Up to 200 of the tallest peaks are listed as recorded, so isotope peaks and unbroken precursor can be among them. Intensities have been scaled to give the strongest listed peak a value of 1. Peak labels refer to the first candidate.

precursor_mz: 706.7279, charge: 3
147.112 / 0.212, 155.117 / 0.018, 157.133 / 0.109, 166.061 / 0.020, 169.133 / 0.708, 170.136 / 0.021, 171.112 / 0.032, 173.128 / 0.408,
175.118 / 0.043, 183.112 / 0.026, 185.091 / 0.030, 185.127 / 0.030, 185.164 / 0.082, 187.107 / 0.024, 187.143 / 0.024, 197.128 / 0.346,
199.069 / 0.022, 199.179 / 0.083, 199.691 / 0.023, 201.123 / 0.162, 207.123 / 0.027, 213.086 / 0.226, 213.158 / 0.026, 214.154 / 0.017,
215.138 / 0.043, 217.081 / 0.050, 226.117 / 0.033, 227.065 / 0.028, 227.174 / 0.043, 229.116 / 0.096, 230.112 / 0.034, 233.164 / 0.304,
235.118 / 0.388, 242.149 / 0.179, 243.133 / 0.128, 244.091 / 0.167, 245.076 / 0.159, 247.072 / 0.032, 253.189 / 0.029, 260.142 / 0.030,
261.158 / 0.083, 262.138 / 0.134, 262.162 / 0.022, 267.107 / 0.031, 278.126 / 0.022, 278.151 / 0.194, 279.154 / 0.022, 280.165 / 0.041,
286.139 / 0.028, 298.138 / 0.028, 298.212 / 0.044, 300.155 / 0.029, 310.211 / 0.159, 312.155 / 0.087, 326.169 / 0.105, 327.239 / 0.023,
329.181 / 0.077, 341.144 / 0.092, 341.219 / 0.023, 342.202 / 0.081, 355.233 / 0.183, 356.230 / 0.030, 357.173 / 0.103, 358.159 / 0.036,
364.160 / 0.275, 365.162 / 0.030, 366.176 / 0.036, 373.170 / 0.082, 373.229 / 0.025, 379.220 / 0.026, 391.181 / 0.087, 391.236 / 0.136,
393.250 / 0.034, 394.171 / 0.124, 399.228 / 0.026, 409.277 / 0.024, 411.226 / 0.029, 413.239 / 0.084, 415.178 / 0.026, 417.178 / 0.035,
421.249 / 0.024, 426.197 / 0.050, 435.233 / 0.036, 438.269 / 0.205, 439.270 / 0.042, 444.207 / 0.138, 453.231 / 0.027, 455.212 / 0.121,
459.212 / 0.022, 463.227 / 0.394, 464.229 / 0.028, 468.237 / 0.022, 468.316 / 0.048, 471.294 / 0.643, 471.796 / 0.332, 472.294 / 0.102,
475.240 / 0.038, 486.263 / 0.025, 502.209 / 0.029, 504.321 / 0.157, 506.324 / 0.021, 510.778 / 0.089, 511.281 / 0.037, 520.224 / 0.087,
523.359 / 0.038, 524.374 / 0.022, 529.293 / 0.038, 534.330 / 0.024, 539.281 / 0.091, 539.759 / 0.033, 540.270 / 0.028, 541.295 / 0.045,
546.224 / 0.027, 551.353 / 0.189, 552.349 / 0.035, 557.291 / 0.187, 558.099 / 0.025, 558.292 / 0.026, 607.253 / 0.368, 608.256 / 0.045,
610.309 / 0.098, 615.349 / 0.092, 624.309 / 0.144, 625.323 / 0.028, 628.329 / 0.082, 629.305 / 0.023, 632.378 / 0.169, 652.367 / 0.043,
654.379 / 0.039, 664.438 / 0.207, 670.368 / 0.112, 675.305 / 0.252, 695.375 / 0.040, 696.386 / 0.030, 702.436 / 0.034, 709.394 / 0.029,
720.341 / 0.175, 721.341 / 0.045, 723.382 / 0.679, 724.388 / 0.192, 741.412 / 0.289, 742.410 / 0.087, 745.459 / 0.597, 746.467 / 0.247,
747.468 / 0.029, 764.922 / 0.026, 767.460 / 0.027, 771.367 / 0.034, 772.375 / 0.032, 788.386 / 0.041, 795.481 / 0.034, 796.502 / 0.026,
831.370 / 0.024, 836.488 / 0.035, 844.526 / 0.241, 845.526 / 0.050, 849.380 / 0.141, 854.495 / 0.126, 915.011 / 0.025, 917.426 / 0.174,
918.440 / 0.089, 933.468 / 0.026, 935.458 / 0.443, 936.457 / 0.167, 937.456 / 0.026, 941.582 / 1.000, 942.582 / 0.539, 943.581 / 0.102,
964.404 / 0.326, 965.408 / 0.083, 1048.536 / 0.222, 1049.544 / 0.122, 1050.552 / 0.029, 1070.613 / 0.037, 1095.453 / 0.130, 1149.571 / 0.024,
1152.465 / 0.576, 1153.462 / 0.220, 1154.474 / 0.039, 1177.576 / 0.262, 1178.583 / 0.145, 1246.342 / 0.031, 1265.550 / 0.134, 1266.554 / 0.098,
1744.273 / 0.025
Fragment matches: 147.112 = y1 +K; 278.151 = y2 +M; 391.236 = y3 +L; 504.321 = y4 +L; 632.378 = y5 +Q; 745.459 = y6 +L; 373.229 = y6^2; 844.526 = y7 +V; 941.582 = y8 +P; 471.294 = y8^2; 1070.613 = y9 +E; 261.158 = b2 +LF; 624.309 = b5 +PHE; 723.382 = b6 +V; 935.458 = b8 +PD; 468.237 = b8^2; 1048.536 = b9 +L; 1177.576 = b10 +E; 260.142 = y2-H2O; 615.349 = y5-NH3; 233.164 = a2; 310.211 = internal PVL; 312.155 = internal VPD; 326.169 = internal EVP; 341.219 = internal VLQ; 355.233 = internal LQL; 358.159 = internal DLE; 364.160 = internal PHE; 366.176 = internal HEV; 438.269 = internal PVLQ; 455.212 = internal PDLE; 463.227 = internal PHEV; 468.316 = internal LQLL; 551.353 = internal PVLQL; 664.438 = internal PVLQLL; 675.305 = internal PHEVPD; 262.162 = b2+i; 279.154 = y2+i; 365.162 = internal PHE+i; 439.270 = internal PVLQ+i; 464.229 = internal PHEV+i; 471.796 = y8^2+i; 472.294 = y8^2+2i; 724.388 = b6+i; 746.467 = y6+i; 747.468 = y6+2i; 845.526 = y7+i; 936.457 = b8+i; 937.456 = b8+2i; 942.582 = y8+i; 943.581 = y8+2i; 1049.544 = b9+i; 1050.552 = b9+2i; 1178.583 = b10+i
Proposed peptide: LFPHEVPDLEPVLQLLMK
Chance of being right: 99%
Calculated mass: 2117.1595 Da
Mass error: +1.1 ppm
Bond coverage: 13 of 17
Precursor neutral mass: 2117.162 Da
Residues whose order the peaks leave open: L1-F2, P3-E5, P7-D8

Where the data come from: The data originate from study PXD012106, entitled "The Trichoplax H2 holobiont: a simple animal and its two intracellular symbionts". Species sampled: Trichoplax sp. H2. Proteins were subjected to digestion with trypsin. These are HCD spectra acquired on Q Exactive.